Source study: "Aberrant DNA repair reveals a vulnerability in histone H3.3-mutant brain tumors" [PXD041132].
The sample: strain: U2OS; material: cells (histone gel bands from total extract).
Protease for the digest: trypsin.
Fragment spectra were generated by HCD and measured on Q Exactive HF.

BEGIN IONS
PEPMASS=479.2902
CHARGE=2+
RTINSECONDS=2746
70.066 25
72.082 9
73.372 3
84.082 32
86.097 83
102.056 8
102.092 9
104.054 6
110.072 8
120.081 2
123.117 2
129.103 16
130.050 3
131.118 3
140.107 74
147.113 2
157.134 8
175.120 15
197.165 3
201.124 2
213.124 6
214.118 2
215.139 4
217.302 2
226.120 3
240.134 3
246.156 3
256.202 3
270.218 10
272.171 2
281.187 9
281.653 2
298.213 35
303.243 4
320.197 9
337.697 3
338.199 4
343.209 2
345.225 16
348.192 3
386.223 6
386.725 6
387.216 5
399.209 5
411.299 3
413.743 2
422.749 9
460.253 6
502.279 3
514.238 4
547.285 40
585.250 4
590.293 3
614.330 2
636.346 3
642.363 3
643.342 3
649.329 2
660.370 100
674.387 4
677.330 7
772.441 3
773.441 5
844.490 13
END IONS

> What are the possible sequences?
{"LK(+56.03)LSDVAR": "90%"}

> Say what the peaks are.
y1 175.12, y2 246.16, y3 345.23, y4 460.25, y5 547.29, y6 660.37, y7 844.49, y7++ 422.75, b2 298.21, b3 411.30, y6-H2O 642.36, y6-NH3 643.34, y7-H2O++ 413.74, b2-NH3 281.19, a2 270.22, int(LS) 201.12, V immonium 72.08, L/I immonium 86.10